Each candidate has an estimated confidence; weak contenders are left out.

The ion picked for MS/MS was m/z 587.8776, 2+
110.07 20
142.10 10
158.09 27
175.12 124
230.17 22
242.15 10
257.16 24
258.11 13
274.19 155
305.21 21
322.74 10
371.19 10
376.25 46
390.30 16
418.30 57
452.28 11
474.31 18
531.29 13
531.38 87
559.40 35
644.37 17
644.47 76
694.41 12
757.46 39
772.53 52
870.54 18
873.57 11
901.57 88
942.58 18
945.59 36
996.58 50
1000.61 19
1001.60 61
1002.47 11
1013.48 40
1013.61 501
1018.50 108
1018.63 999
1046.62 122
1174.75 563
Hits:
1) [TMTpro]-LLLQEVR - firm
Molecular formula: C47[13C]7H96N12[15N]2O14
Explained intensity: 39%
Cleavages seen: 6 of 6
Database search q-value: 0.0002
Measured neutral mass: 1173.741 Da
Ions assigned: y1 at 175.12, y2 at 274.19, y4 at 531.29, y5 at 644.37, y6 at 757.46, b1 at 418.30, b2 at 531.38, b3 at 644.47, b4 at 772.53, b5 at 901.57, y1-NH3 at 158.09, y2-NH3 at 257.16, a1 at 390.30, a5 at 873.57, parent at 1174.75, int LQE at 371.19, tag ion at 305.21

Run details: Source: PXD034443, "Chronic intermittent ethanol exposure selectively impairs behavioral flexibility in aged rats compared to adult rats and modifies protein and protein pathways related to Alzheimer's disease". The analysed material came from Rattus norvegicus. Conditions of this sample: material: hippocampus; time: young adult (8 weeks old at start); tmt mix: ethanol gavage and water gavage rats; fraction: 12. The protease used was trypsin. Measurements were performed with Q Exactive HF as the instrument.